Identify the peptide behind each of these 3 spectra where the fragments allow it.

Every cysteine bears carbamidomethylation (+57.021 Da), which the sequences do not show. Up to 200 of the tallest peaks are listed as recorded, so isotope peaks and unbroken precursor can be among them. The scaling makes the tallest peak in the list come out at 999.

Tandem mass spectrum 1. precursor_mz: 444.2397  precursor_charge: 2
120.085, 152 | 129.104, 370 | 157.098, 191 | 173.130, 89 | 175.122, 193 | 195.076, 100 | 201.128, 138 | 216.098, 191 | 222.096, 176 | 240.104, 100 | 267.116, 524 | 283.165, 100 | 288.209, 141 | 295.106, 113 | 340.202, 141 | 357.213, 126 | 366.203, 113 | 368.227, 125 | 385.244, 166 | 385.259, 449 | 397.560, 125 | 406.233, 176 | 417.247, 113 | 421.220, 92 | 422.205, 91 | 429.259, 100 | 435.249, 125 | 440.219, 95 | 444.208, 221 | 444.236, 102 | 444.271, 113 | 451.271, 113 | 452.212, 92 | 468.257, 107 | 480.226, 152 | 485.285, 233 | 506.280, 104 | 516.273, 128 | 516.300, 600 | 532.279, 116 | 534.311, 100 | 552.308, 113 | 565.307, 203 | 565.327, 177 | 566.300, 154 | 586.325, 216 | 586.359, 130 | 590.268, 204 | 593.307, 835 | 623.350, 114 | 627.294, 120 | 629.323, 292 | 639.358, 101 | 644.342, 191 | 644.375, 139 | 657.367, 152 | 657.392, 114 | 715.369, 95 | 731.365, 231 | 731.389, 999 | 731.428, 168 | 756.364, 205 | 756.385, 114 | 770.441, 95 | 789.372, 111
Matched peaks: 175.122 -> y1, 288.209 -> y2, 385.259 -> y3, 516.300 -> y4, 731.389 -> y6, 366.203 -> y6^2, 157.098 -> b2, 368.227 -> y3-17, 129.104 -> a2
Top candidate: GVSQMPLR
Assignment confidence: 60%
Could also be: none

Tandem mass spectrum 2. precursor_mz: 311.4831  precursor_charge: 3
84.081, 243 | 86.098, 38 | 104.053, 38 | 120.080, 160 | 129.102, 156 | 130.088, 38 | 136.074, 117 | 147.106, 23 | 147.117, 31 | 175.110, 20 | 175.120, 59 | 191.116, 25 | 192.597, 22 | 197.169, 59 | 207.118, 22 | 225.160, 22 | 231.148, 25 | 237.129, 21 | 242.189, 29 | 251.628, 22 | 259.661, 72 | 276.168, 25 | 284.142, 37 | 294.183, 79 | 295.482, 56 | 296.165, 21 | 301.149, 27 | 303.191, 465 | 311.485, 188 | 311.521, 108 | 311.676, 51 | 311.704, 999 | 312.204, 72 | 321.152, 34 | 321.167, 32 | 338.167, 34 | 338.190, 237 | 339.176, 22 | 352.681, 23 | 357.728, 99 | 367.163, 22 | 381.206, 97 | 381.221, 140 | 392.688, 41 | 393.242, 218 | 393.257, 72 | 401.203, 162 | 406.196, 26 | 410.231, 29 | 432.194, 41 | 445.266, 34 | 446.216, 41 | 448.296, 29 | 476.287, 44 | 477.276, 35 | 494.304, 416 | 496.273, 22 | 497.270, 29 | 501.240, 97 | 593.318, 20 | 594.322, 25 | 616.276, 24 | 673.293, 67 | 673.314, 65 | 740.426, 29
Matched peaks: 175.120 -> y1, 338.190 -> y2, 501.240 -> y3, 616.276 -> y4, 673.293 -> y5, 401.203 -> y6^2, 432.194 -> b4, 321.152 -> y2-17, 392.688 -> y6-17^2, 311.485 -> precursor^3, 84.081 -> immonium K-17, 104.053 -> immonium M, 136.074 -> immonium Y
Top candidate: MKGDYYR
Assignment confidence: 95%
Could also be: none

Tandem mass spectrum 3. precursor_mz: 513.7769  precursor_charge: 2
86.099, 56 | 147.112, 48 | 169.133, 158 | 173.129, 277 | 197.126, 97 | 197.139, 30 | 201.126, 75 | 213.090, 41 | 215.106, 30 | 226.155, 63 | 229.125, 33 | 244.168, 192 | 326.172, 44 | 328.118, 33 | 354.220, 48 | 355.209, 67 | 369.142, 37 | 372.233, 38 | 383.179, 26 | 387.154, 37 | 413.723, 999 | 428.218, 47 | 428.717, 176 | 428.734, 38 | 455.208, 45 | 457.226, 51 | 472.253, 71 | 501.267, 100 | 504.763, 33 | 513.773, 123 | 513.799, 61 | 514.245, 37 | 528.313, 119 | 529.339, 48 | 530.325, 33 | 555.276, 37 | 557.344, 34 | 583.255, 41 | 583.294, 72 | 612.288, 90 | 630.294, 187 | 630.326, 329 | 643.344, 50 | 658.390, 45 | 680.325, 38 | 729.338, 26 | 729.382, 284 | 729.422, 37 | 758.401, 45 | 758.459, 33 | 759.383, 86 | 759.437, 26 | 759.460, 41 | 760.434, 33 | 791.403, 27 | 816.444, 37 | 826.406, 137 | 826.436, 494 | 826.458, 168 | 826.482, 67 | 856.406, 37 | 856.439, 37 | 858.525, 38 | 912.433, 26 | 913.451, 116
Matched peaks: 147.112 -> y1, 244.168 -> y2, 372.233 -> y3, 501.267 -> y4, 630.326 -> y5, 729.382 -> y6, 826.436 -> y7, 413.723 -> y7^2, 201.126 -> b2, 226.155 -> y2-18, 173.129 -> a2, 326.172 -> internal-PVE, 369.142 -> internal-EEQ-18, 387.154 -> internal-EEQ, 86.099 -> immonium L/I
Top candidate: SLPVEEQPK
Assignment confidence: 65%
Could also be: none

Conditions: organism=Homo sapiens. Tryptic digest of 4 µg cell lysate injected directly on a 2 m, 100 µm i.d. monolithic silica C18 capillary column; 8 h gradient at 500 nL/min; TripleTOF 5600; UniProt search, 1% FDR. Digestion enzyme: trypsin. Instrument used: TripleTOF 5600.